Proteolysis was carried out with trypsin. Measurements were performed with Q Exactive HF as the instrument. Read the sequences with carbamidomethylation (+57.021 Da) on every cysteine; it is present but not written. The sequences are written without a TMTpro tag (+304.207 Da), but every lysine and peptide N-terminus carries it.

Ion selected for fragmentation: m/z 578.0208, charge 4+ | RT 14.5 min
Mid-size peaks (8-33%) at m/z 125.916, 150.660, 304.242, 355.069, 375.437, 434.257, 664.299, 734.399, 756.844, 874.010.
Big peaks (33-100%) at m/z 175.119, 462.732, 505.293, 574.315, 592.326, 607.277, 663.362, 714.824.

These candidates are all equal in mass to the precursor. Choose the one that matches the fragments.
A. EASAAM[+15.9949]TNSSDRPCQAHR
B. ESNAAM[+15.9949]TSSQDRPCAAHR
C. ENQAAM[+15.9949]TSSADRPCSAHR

A, sequence EASAAM[+15.9949]TNSSDRPCQAHR. The number of matched b and y ions is 10 for A, 2 for B and 2 for C.

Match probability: 99%
Ions assigned: y1 = 175.119, b1 = 434.257, y7(2+) = 462.732, b2 = 505.293, b3-H2O = 574.315, b3 = 592.326, y10(2+) = 607.277, b4 = 663.362, y11(2+) = 664.299, y12(2+) = 714.824, b5 = 734.399